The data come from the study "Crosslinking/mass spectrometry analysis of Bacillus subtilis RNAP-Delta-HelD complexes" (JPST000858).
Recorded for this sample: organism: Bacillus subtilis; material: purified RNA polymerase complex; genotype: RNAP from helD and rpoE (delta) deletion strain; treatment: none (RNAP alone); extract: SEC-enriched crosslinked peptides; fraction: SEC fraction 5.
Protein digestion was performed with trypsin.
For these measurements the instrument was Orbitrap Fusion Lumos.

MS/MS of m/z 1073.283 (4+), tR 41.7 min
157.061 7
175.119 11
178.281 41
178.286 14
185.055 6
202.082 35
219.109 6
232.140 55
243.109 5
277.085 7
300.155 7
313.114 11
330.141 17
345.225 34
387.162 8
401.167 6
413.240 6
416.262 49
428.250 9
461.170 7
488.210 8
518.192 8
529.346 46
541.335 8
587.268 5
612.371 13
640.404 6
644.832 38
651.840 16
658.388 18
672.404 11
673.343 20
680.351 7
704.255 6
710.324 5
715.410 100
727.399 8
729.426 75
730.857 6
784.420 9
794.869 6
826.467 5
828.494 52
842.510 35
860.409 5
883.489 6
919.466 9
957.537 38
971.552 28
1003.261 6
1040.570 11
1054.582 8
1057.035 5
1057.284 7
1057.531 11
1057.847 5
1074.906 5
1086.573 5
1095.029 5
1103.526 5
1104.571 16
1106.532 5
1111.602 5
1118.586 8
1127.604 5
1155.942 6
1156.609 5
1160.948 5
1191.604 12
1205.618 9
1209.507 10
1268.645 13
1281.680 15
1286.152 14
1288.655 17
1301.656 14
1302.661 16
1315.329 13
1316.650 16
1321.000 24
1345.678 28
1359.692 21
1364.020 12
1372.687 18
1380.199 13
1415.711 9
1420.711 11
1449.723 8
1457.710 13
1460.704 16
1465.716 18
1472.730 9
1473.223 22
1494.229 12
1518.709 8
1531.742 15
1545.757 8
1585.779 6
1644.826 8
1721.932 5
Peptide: SNQGTC[+57.0215]YNQRPIVSVGDEVVKGEILADGPSM[+15.9949]EKGELALGR (prob. 90%)
Formula: C180H297N53O64S2 | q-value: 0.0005 | Neutral mass: 4289.103 Da | Order taken from the database: S1-N2, C6-R10, P11-I12, S14-L25, A26-D27, P29-S30, M31-K33
Marked peaks: [(175.119, "y(1)"), (185.055, "b(2)-NH3"), (202.082, "b(2)"), (232.140, "y(2)"), (300.155, "int. GEI"), (313.114, "b(3)-NH3"), (330.141, "b(3)"), (345.225, "y(3)"), (387.162, "b(4)"), (401.167, "int. VGDE"), (413.240, "int. GEIL"), (416.262, "y(4)"), (428.250, "int. KGEI"), (461.170, "int. PSM[+15.9949]E"), (488.210, "b(5)"), (529.346, "y(5)"), (658.388, "y(6)"), (710.324, "b(12)^2"), (715.410, "y(7)"), (794.869, "b(14)-NH3^2"), (1057.284, "prec-CH4SO^4"), (1057.531, "prec-CH4SO^4+i"), (1057.847, "b(30)^3"), (1209.507, "b(10)"), (1321.000, "y(37)^3"), (1372.687, "b(25)^2"), (1457.710, "y(14)-H2O"), (1465.716, "b(27)^2"), (1494.229, "b(28)^2"), (1518.709, "b(13)")]